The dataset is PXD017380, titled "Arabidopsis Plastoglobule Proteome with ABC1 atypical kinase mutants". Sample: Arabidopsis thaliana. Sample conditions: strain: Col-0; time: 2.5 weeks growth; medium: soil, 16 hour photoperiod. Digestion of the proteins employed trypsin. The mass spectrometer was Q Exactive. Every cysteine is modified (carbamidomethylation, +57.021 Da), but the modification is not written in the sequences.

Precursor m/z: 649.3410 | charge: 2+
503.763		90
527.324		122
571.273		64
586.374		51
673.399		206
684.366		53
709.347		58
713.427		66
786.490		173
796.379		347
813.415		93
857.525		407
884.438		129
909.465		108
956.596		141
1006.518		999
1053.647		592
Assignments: y9^2 (503.763), y6 (709.347), y7 (796.379), y8 (909.465), y9 (1006.518)
Rank 1: YKPISAMNAFR
Conf.: 90%
Chemical formula: C59H92N16O15S | Mass error: +2.0 ppm | Bond coverage: 4 of 10 | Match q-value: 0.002
Likely also present: DKPVALSIVQAR/2 at m/z 648.89, with y5 (586.374), y6 (673.399), y7 (786.490), y8 (857.525), y9 (956.596), y10 (1053.647)